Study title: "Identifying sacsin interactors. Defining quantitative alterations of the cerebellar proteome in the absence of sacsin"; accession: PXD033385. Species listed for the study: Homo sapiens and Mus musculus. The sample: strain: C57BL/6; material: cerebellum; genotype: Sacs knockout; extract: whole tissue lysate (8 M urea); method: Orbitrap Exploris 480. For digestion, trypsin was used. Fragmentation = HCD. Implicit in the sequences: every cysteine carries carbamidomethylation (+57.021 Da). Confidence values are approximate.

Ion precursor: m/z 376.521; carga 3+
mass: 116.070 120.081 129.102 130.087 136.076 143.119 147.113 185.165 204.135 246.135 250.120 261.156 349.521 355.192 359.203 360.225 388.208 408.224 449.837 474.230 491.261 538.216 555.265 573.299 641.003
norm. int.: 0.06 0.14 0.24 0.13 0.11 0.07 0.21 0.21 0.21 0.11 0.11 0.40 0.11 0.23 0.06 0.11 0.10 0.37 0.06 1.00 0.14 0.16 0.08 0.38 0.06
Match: RTTDVM[Oxidation]FGGK, confident
Modified residues: oxidation on M6 | Explained intensity: 74% | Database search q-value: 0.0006 | Taxon: Homo sapiens | Observed mass: 1126.541 Da | Stretches of unproven order: R1-T3
Fragment annotation: 474.230 = b4; 261.156 = y3; 573.299 = b5; 408.224 = y4; 129.102 = y1-H2O; 355.192 = parent-CH4SO^3; 147.113 = y1; 204.135 = y2; 120.081 = imm. F; 491.261 = y5-CH4SO; 130.087 = y1-NH3; 555.265 = y5; 359.203 = b3